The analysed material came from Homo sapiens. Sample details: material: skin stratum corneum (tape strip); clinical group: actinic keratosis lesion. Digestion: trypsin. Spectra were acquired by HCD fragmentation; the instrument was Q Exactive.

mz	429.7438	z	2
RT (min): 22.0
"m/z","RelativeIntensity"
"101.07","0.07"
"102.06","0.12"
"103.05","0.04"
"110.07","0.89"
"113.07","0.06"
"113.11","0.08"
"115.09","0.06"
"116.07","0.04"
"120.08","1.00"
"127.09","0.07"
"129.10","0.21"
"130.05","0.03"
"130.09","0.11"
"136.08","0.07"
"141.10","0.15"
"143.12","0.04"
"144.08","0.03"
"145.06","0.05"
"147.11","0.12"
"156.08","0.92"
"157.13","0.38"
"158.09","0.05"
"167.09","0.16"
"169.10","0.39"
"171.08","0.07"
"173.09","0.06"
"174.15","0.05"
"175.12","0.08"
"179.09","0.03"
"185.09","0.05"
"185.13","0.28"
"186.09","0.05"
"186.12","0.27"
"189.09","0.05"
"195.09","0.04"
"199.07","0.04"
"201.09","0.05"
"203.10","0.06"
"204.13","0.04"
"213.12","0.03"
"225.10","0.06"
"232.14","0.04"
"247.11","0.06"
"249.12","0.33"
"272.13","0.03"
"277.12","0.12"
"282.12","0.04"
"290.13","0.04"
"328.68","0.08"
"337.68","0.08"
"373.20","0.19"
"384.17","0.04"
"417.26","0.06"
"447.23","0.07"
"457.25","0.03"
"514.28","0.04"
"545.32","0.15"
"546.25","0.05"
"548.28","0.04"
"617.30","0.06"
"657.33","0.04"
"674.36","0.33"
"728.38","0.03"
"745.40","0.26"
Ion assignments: y_1+ = 147.11 | y_4+ = 545.32 | y_5+ = 674.36 | y_5++ = 337.68 | y_6+ = 745.40 | y_6++ = 373.20 | b_2+ = 185.13 | y_1-H2O+ = 129.10 | y_1-NH3+ = 130.09 | y_5-NH3+ = 657.33 | y_5-H2O++ = 328.68 | y_6-NH3+ = 728.38 | a_2+ = 157.13 | imm(Q) = 101.07 | imm(E) = 102.06
Peptide: LAEQNRK
Estimated confidence: 70%
Runners-up: IAEQNRK, probability 30%
Observed mass: 857.473 Da